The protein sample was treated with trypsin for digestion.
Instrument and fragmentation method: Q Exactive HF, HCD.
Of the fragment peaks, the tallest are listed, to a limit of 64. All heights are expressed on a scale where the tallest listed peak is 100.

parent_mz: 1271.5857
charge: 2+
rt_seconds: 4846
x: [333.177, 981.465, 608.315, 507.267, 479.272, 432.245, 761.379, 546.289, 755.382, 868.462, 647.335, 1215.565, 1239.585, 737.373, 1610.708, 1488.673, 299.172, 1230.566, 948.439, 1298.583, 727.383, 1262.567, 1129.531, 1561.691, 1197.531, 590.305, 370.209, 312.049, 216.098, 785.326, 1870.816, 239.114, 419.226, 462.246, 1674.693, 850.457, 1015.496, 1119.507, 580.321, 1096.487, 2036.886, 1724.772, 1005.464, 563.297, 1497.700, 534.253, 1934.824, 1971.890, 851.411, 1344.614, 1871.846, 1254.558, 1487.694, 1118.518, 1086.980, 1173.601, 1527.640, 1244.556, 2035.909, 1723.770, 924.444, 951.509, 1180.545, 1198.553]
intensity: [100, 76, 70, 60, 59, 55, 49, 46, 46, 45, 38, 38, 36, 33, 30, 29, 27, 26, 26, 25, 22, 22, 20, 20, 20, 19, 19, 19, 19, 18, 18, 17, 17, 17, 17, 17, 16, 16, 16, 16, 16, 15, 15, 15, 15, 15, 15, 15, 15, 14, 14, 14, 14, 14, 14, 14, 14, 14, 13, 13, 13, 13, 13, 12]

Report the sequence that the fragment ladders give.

The precursor ion (m/z 1271.5857, charge 2+) has a neutral mass of 2541.157 Da.

The y-ion series, read from the C-terminus, with a start of 19.018 (water plus a proton):
y 333.177: +314.159 = a gap consistent with K + W
y 432.245: +99.068 = V
y 546.289: +114.044 = N
y 647.335: +101.046 = T
y 761.379: +114.044 = N
y 924.444: +163.065 = Y
y 981.465: +57.021 = G
y 1096.487: +115.022 = D
y 1197.531: +101.044 = T
y 1298.583: +101.052 = T
y 1527.640: +229.057 = a gap consistent with D + N
y 1674.693: +147.053 = M(+15.99)
y 2035.909: +361.216 = a stretch that the mass alone does not identify
The whole peptide (MH+) lies 506.26 above the last y ion, matching a stretch that the mass alone does not identify

The b series goes from the N-terminus, and its starting value is a proton (1.007):
b 299.172: +298.165 = a stretch that the mass alone does not identify
b 370.209: +71.037 = A
b 507.267: +137.058 = H
b 608.315: +101.048 = T
b 755.382: +147.067 = F
b 868.462: +113.080 = L/I
b 1015.496: +147.034 = M(+15.99)
b 1129.531: +114.035 = N
b 1244.556: +115.025 = D
b 1561.691: +317.135 = a gap consistent with M + W

Sequence with mass gaps: <298.165>AHTFLM(ox)NDTTDGYNTNV<314.159>. L = Leu or Ile.

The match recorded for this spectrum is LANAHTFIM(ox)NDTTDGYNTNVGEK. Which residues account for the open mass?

LAN accounts for the 298.165 gap (calc. 298.164).
GEK accounts for the 314.159 gap (calc. 314.159).
Total: 2541.144 Da calculated, 2541.157 Da from the precursor.

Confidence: 99%
Peak identities: int NT (216.098), int HT (239.114), b3 (299.172), y3 (333.177), b4 (370.209), y4 (432.245), a5 (479.272), b5 (507.267), y5 (546.289), a6 (580.321), b6-H2O (590.305), b6 (608.315), y6 (647.335), a7 (727.383), b7-H2O (737.373), b7 (755.382), y7 (761.379), b8-H2O (850.457), b8 (868.462), y8 (924.444), b9-CH4SO (951.509), y9 (981.465), b9 (1015.496), y19++ (1086.980), y10 (1096.487), b10 (1129.531), y11 (1197.531), parent-CH4SO++ (1239.585), b11 (1244.556), parent-H2O++ (1262.567), y12 (1298.583), b14-CH4SO (1497.700), y14 (1527.640), b14 (1561.691), y15 (1674.693), y16-CH4SO (1723.770), y16-CH4SO M+1 (1724.772), y17 (1934.824), y18-CH4SO (1971.890), y18 (2035.909)